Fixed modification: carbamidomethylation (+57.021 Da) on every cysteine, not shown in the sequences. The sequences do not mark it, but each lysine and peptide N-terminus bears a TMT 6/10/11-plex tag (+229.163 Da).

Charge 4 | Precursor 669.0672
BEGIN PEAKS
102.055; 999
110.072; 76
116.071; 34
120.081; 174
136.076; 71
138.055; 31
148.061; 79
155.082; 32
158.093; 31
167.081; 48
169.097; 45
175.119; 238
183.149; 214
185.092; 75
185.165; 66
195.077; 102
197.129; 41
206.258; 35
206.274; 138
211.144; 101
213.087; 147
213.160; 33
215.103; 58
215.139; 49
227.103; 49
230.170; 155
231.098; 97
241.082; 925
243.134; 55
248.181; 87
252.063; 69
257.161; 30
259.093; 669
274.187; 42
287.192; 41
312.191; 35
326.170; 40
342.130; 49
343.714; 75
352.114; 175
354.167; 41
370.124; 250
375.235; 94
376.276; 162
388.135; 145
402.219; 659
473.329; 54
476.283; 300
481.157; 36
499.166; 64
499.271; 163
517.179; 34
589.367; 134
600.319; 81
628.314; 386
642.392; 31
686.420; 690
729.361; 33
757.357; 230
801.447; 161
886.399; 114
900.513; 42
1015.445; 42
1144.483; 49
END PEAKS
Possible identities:
* GDPEEEEEEEEELVDPLTTVR	secure, 99%
Theoretical neutral mass: 2672.2391 Da
Matched intensity: 56%
Bond coverage: 16 of 20
Observed mass: 2672.240 Da
Fragment assignments:
BEGIN PEAKS
102.055; 999 (Imm-E)
110.072; 76 (n/a)
116.071; 34 (n/a)
120.081; 174 (n/a)
136.076; 71 (n/a)
138.055; 31 (n/a)
148.061; 79 (n/a)
155.082; 32 (n/a)
158.093; 31 (y_1-NH3)
167.081; 48 (n/a)
169.097; 45 (n/a)
175.119; 238 (y_1)
183.149; 214 (n/a)
185.092; 75 (n/a)
185.165; 66 (n/a)
195.077; 102 (n/a)
197.129; 41 (n/a)
206.258; 35 (n/a)
206.274; 138 (n/a)
211.144; 101 (n/a)
213.087; 147 (n/a)
213.160; 33 (n/a)
215.103; 58 (n/a)
215.139; 49 (n/a)
227.103; 49 (n/a)
230.170; 155 (whole tag)
231.098; 97 (n/a)
241.082; 925 (n/a)
243.134; 55 (n/a)
248.181; 87 (n/a)
252.063; 69 (n/a)
257.161; 30 (y_2-NH3)
259.093; 669 (n/a)
274.187; 42 (y_2)
287.192; 41 (b_1)
312.191; 35 (internal PLT)
326.170; 40 (internal DPL)
342.130; 49 (internal DPE)
343.714; 75 (y_6²⁺)
352.114; 175 (n/a)
354.167; 41 (n/a)
370.124; 250 (internal EEE-H2O)
375.235; 94 (y_3)
376.276; 162 (n/a)
388.135; 145 (internal EEE)
402.219; 659 (b_2)
473.329; 54 (n/a)
476.283; 300 (y_4)
481.157; 36 (n/a)
499.166; 64 (n/a)
499.271; 163 (b_3)
517.179; 34 (internal EEEE)
589.367; 134 (y_5)
600.319; 81 (a_4)
628.314; 386 (b_4)
642.392; 31 (n/a)
686.420; 690 (y_6)
729.361; 33 (a_5)
757.357; 230 (b_5)
801.447; 161 (y_7)
886.399; 114 (b_6)
900.513; 42 (y_8)
1015.445; 42 (b_7)
1144.483; 49 (b_8)
END PEAKS

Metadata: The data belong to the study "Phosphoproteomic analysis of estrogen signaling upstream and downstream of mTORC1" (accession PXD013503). The specimen is from Homo sapiens. Sample conditions: strain: MCF-7; material: cells; mixed conditions: estrogen; estrogen plus rapamycin. Measurements were performed with Q Exactive as the instrument.